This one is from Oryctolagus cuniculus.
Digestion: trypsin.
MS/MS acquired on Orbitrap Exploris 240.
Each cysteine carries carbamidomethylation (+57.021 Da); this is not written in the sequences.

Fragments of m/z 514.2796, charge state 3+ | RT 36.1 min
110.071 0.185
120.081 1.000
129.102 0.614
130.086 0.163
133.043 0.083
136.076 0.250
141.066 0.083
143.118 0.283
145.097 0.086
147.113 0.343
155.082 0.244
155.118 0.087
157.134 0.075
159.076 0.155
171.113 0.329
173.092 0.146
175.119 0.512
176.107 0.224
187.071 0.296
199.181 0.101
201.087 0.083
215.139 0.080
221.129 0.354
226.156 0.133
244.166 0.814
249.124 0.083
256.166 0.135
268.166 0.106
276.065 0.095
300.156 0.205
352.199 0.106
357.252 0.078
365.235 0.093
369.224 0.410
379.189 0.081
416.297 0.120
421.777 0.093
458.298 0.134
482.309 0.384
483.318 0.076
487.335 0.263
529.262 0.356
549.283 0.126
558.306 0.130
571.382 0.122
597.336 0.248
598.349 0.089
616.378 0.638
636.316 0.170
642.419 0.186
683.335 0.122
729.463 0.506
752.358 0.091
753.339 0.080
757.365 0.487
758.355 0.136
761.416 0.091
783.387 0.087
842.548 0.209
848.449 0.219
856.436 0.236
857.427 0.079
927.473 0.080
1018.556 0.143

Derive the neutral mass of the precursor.
From (m/z − 1.00728) × 3 we get 1539.817 Da.

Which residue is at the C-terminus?
It is lysine (K).

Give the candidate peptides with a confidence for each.
1) KEAEAPGSEAITLPK (confidence 99%)

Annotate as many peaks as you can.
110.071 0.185 n/a
120.081 1.000 n/a
129.102 0.614 y1-H2O
130.086 0.163 y1-NH3
133.043 0.083 n/a
136.076 0.250 n/a
141.066 0.083 n/a
143.118 0.283 n/a
145.097 0.086 n/a
147.113 0.343 y1
155.082 0.244 n/a
155.118 0.087 n/a
157.134 0.075 n/a
159.076 0.155 n/a
171.113 0.329 n/a
173.092 0.146 n/a
175.119 0.512 n/a
176.107 0.224 n/a
187.071 0.296 n/a
199.181 0.101 n/a
201.087 0.083 n/a
215.139 0.080 n/a
221.129 0.354 n/a
226.156 0.133 y2-H2O
244.166 0.814 y2
249.124 0.083 n/a
256.166 0.135 n/a
268.166 0.106 n/a
276.065 0.095 n/a
300.156 0.205 n/a
352.199 0.106 n/a
357.252 0.078 y3
365.235 0.093 n/a
369.224 0.410 n/a
379.189 0.081 n/a
416.297 0.120 n/a
421.777 0.093 n/a
458.298 0.134 y4
482.309 0.384 n/a
483.318 0.076 n/a
487.335 0.263 n/a
529.262 0.356 b5
549.283 0.126 n/a
558.306 0.130 n/a
571.382 0.122 y5
597.336 0.248 n/a
598.349 0.089 n/a
616.378 0.638 n/a
636.316 0.170 n/a
642.419 0.186 y6
683.335 0.122 b7
729.463 0.506 n/a
752.358 0.091 b8-H2O
753.339 0.080 b8-NH3
757.365 0.487 n/a
758.355 0.136 n/a
761.416 0.091 n/a
783.387 0.087 n/a
842.548 0.209 n/a
848.449 0.219 n/a
856.436 0.236 n/a
857.427 0.079 n/a
927.473 0.080 n/a
1018.556 0.143 n/a
Likely co-fragmented peptide: GELLEAIKR (2+, m/z 514.81): y1 175.119, b2 187.071, b3 300.156, y3 416.297, y4 487.335, y5 616.378, y6 729.463, y7 842.548